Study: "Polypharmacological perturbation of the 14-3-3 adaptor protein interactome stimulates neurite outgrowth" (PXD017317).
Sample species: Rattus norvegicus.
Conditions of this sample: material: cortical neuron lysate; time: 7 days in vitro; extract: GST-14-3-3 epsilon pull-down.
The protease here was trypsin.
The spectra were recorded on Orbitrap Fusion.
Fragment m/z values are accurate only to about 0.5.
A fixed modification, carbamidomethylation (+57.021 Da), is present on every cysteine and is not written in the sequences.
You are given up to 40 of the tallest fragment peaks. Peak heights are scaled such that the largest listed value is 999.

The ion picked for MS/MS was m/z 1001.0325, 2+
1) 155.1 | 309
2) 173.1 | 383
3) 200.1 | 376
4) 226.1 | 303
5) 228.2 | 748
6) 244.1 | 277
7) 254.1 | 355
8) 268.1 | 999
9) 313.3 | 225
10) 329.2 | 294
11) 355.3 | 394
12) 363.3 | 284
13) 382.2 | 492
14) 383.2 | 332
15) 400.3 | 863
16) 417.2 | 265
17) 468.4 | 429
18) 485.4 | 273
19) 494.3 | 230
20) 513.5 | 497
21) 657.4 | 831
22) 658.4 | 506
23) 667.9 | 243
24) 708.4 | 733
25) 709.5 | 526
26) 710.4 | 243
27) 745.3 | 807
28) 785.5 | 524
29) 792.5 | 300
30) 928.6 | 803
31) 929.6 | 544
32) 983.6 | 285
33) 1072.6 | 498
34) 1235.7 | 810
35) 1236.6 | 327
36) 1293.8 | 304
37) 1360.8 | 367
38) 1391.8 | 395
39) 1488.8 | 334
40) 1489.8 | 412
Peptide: ATLNLPGVYASEKPCRPK
Confidence: high, 98%
Mods: only the fixed ones
Theoretical neutral mass: 2000.0513 Da
Mass error: -0.4 ppm
Intensity explained: 49%
Bonds covered: 9 of 17
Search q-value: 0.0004
Stretches of unproven order: A1-T2, L3-L5, A10-E12, P14-R16, P17-K18
Explained peaks: 268.1: b3-18; 400.3: y3 or b4; 657.4: y5; 1235.7: y10; 785.5: y6; 1072.6: y9; 513.5: b5; 382.2: b4-18 or y3-18; 1391.8: y12; 173.1: b2; 1488.8: y13; 1236.6: y10 iso1; 155.1: b2-18; 226.1: y2-18; 792.5: y14-18(2+) or b15-18(2+); 983.6: b10-17 or y8-18; 244.1: y2; 485.4: a5; 667.9: y11(2+)